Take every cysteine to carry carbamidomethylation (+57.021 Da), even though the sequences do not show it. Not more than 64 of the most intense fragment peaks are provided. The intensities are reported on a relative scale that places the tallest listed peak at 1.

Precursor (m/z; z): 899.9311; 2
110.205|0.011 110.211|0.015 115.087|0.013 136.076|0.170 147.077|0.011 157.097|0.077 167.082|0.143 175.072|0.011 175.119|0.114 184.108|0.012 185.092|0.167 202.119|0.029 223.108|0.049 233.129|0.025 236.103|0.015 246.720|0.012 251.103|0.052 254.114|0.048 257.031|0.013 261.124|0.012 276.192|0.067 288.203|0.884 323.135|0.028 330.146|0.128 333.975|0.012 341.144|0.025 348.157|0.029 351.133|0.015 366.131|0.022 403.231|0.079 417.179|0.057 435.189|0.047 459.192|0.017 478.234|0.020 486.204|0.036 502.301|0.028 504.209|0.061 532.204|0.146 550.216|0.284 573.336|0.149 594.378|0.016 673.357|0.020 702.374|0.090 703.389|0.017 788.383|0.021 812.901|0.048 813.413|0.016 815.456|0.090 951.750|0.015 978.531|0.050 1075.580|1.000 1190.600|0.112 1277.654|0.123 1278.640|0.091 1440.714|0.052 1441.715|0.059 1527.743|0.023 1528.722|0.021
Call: SSPSYSDPYLEAVDIR (0.99)
PTMs: none
Share of listed intensity explained: 86%
Bond coverage: 14 of 15
Source protein: Transcriptional enhancer factor TEF-3 (TEAD4, Q15561)
Protein positions: 253-268
Observed mass: 1797.848 Da
Ions assigned:
| m/z | ion |
|---|---|
| 175.119 | y1 |
| 288.203 | y2 |
| 403.231 | y3 |
| 502.301 | y4 |
| 573.336 | y5 |
| 702.374 | y6 |
| 815.456 | y7 |
| 978.531 | y8 |
| 1075.580 | y9 |
| 1190.600 | y10 |
| 1277.654 | y11 |
| 1440.714 | y12 |
| 1527.743 | y13 |
| 812.901 | y14^2 |
| 175.072 | b2 |
| 254.114 | b3-18 |
| 341.144 | b4-18 |
| 504.209 | b5-18 |
| 147.077 | a2 |
| 157.097 | internal SP-28 |
| 167.082 | internal SP-18 |
| 185.092 | internal SP |
| 223.108 | internal SY-28 |
| 233.129 | internal PY-28 |
| 251.103 | internal SY |
| 261.124 | internal PY |
| 330.146 | internal PSY-18 |
| 348.157 | internal PSY |
| 366.131 | internal YSD |
| 435.189 | internal SPSY |
| 550.216 | internal PSYSD |
| 673.357 | internal PYLEAV |
| 136.076 | Y immonium |
| 1441.715 | y12+i |

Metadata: Material from Homo sapiens was analysed. The fragmentation method was HCD.